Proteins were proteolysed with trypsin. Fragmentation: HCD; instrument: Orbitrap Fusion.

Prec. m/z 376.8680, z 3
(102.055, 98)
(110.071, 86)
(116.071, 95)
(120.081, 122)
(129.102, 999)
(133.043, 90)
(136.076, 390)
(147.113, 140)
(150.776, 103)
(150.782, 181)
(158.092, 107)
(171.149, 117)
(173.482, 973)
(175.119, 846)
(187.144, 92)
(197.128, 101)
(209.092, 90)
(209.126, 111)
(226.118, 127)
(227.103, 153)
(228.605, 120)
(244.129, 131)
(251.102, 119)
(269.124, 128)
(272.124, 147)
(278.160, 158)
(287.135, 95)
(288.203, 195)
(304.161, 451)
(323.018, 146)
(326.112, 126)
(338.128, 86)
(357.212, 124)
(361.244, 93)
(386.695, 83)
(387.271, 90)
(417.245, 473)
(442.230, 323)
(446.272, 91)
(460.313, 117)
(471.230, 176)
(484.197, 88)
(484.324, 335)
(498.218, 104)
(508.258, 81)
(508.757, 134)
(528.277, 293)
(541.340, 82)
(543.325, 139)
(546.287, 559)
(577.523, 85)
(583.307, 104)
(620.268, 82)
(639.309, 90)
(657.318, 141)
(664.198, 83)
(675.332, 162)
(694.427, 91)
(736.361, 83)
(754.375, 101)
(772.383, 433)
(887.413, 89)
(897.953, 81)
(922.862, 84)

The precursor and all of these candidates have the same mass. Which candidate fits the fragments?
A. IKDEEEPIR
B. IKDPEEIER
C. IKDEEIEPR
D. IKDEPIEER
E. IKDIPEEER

Answer: B

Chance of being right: 0.99
Matched peaks: 175.119 y1 +R; 304.161 y2 +E; 417.245 y3 +I; 209.126 y3(2+); 546.287 y4 +E; 675.332 y5 +E; 772.383 y6 +P; 386.695 y6(2+); 887.413 y7 +D; 508.258 y8(2+) +K; 357.212 b3 +IKD; 583.307 b5 +PE; 158.092 y1-NH3; 287.135 y2-NH3; 528.277 y4-H2O; 657.318 y5-H2O; 754.375 y6-H2O; 102.055 E immonium